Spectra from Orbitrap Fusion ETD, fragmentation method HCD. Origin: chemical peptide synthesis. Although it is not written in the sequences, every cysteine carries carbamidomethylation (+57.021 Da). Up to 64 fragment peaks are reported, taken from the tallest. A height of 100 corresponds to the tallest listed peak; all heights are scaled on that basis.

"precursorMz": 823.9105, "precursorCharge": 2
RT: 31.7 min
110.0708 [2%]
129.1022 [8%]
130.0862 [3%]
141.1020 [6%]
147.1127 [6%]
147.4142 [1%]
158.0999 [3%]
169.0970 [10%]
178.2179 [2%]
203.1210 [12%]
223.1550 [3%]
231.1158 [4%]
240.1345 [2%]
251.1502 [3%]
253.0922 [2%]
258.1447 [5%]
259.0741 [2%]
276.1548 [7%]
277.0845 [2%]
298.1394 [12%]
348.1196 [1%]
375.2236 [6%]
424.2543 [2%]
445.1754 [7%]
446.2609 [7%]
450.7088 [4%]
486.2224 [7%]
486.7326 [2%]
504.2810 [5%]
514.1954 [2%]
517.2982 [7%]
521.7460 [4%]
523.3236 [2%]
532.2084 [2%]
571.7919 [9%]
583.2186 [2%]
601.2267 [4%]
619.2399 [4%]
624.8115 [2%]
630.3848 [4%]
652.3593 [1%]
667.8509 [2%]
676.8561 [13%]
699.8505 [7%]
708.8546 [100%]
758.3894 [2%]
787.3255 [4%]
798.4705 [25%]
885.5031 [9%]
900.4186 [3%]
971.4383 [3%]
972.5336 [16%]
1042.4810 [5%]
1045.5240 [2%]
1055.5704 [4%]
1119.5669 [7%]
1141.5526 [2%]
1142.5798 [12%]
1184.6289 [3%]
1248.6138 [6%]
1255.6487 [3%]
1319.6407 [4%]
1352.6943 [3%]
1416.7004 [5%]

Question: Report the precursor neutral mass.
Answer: 1645.806 Da, calculated as (m/z − 1.00728) × 2.

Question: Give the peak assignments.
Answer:
- 129.1022: y(1)-H2O
- 130.0862: y(1)-NH3
- 141.1020: int(PA-CO)
- 147.1127: y(1)
- 169.0970: int(PA)
- 203.1210: a(2)
- 231.1158: b(2)
- 258.1447: y(2)-H2O
- 259.0741: int(EM[+15.9949]-H2O)
- 276.1548: y(2)
- 277.0845: int(EM[+15.9949])
- 298.1394: int(PAE)
- 348.1196: int(AEM[+15.9949])
- 375.2236: y(3)
- 424.2543: int(PALAA)
- 445.1754: int(PAEM[+15.9949])
- 446.2609: y(4)
- 517.2982: y(5)
- 523.3236: int(PALAAV)
- 532.2084: int(PAEM[+15.9949]S)
- 619.2399: int(PAEM[+15.9949]SS)
- 624.8115: y(12)^2+
- 630.3848: y(6)
- 676.8561: y(14)-CH4SO^2+
- 699.8505: y(14)-H2O^2+
- 708.8546: y(14)^2+
- 758.3894: y(15)^2+
- 798.4705: y(8)
- 885.5031: y(9)
- 972.5336: y(10)
- 1055.5704: y(11)-CH4SO
- 1119.5669: y(11)
- 1184.6289: y(12)-CH4SO
- 1248.6138: y(12)
- 1255.6487: y(13)-CH4SO
- 1319.6407: y(13)
- 1352.6943: y(14)-CH4SO
- 1416.7004: y(14)

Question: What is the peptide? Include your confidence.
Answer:
* MVPAEM[+15.9949]SSPALAAVEK, 0.99

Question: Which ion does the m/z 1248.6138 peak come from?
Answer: m/z 1248.6138 corresponds to y(12), i.e. the last 12 residues (EMSSPALAAVEK), charge 1+.

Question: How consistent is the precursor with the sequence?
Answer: The calculated m/z equals 823.9100; accordingly, the error equals +0.6 ppm.

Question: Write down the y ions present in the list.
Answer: y1, y2, y3, y4, y5, y6, y8, y9, y10, y11, y12, y13, y14 and y15.